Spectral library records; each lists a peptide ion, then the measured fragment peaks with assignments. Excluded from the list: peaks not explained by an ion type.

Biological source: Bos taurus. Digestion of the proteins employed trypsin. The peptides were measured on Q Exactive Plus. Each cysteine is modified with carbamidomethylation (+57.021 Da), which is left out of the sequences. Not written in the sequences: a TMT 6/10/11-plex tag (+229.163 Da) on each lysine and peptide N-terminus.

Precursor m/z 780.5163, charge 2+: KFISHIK
m/z:1071.6674 y:11 ann:b5
m/z:973.6016 y:8 ann:y6
m/z:934.6058 y:6 ann:b4
m/z:847.5848 y:4 ann:b3
m/z:771.4985 y:7 ann:precursor-H2O^2
m/z:734.4934 y:7 ann:b2
m/z:713.4539 y:6 ann:y4
m/z:626.4144 y:5 ann:y3
m/z:587.4236 y:13 ann:b1
m/z:536.3387 y:6 ann:b5^2
m/z:489.3584 y:10 ann:y2
m/z:376.2769 y:34 ann:y1
m/z:230.1700 y:100 ann:whole tag
m/z:110.0712 y:20 ann:immonium H
Est. probability: 0.99

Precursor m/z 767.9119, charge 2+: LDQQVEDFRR
m/z:1360.6886 y:16 ann:b9
m/z:1057.5308 y:30 ann:b7
m/z:942.5071 y:9 ann:b6
m/z:813.4637 y:6 ann:b5
m/z:759.3984 y:44 ann:precursor-NH3^2
m/z:758.9083 y:37 ann:precursor-H2O^2
m/z:714.3939 y:13 ann:b4
m/z:686.4048 y:4 ann:a4
m/z:680.8527 y:6 ann:b9^2
m/z:586.3394 y:7 ann:b3
m/z:539.2753 y:8 ann:y8^2
m/z:478.2870 y:16 ann:y3
m/z:461.2600 y:11 ann:y3-NH3
m/z:458.2812 y:40 ann:b2
m/z:343.2528 y:7 ann:b1
m/z:331.2163 y:7 ann:y2
m/z:315.2581 y:6 ann:a1
m/z:304.1767 y:6 ann:FR internal
m/z:230.1699 y:73 ann:whole tag
m/z:175.1186 y:100 ann:y1
m/z:158.0919 y:10 ann:y1-NH3
m/z:157.1077 y:4 ann:y1-H2O
m/z:120.0809 y:9 ann:immonium F
m/z:112.0868 y:9 ann:immonium R-NH3
Est. probability: 0.99

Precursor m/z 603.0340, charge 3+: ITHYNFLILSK
m/z:858.4699 y:7 ann:b5
m/z:744.4295 y:5 ann:b4
m/z:689.4818 y:25 ann:y4
m/z:581.3625 y:36 ann:b3
m/z:576.3934 y:36 ann:y3
m/z:559.8143 y:7 ann:b7^2
m/z:553.3652 y:7 ann:a3
m/z:503.2688 y:36 ann:b6^2
m/z:463.3075 y:42 ann:y2
m/z:444.3030 y:16 ann:b2
m/z:429.7362 y:97 ann:b5^2
m/z:376.2748 y:88 ann:y1
m/z:372.7155 y:21 ann:b4^2
m/z:343.2532 y:9 ann:b1
m/z:315.2584 y:5 ann:a1
m/z:291.1821 y:22 ann:b3^2
m/z:278.1130 y:9 ann:YN internal
m/z:230.1698 y:100 ann:whole tag
m/z:201.1228 y:5 ann:LS internal
m/z:136.0755 y:86 ann:immonium Y
m/z:120.0808 y:41 ann:immonium F
m/z:110.0713 y:39 ann:immonium H
Est. probability: 0.99

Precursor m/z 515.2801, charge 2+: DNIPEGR
m/z:855.4315 y:5 ann:b6
m/z:798.4186 y:21 ann:b5
m/z:770.4246 y:7 ann:a5
m/z:685.3612 y:35 ann:y6
m/z:669.3697 y:2 ann:b4
m/z:668.3373 y:5 ann:y6-NH3
m/z:572.3229 y:49 ann:b3
m/z:571.3222 y:8 ann:y5
m/z:555.2999 y:2 ann:b3-NH3
m/z:544.3283 y:40 ann:a3
m/z:506.7662 y:2 ann:precursor-NH3^2
m/z:506.2734 y:3 ann:precursor-H2O^2
m/z:459.2391 y:63 ann:b2
m/z:458.2352 y:30 ann:y4
m/z:441.2082 y:27 ann:y4-NH3
m/z:440.2273 y:2 ann:y4-H2O
m/z:431.2446 y:14 ann:a2
m/z:361.1825 y:2 ann:y3
m/z:345.1965 y:32 ann:b1
m/z:344.1562 y:2 ann:y3-NH3
m/z:284.1235 y:5 ann:PEG internal
m/z:232.1399 y:100 ann:y2
m/z:230.1696 y:16 ann:whole tag
m/z:227.1021 y:21 ann:PE internal
m/z:215.1137 y:11 ann:y2-NH3
m/z:199.1073 y:12 ann:PE-CO internal
m/z:175.1187 y:34 ann:y1
m/z:158.0921 y:21 ann:y1-NH3
m/z:157.1080 y:3 ann:y1-H2O
m/z:112.0870 y:12 ann:immonium R-NH3
Est. probability: 0.99

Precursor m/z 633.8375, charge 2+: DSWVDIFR
m/z:945.4796 y:10 ann:b6
m/z:922.4832 y:23 ann:y7
m/z:917.4906 y:5 ann:a6
m/z:835.4350 y:8 ann:y6
m/z:832.3990 y:72 ann:b5
m/z:618.3082 y:28 ann:b3
m/z:590.3085 y:17 ann:a3
m/z:435.2704 y:69 ann:y3
m/z:432.2263 y:15 ann:b2
m/z:404.2341 y:6 ann:a2
m/z:345.1959 y:25 ann:b1
m/z:322.1847 y:5 ann:y2
m/z:305.1607 y:26 ann:y2-NH3
m/z:274.1172 y:9 ann:SW internal
m/z:230.1697 y:100 ann:whole tag
m/z:175.1185 y:74 ann:y1
m/z:159.0914 y:25 ann:immonium W
m/z:158.0920 y:21 ann:y1-NH3
m/z:120.0808 y:77 ann:immonium F
m/z:112.0870 y:9 ann:immonium R-NH3
Est. probability: 0.99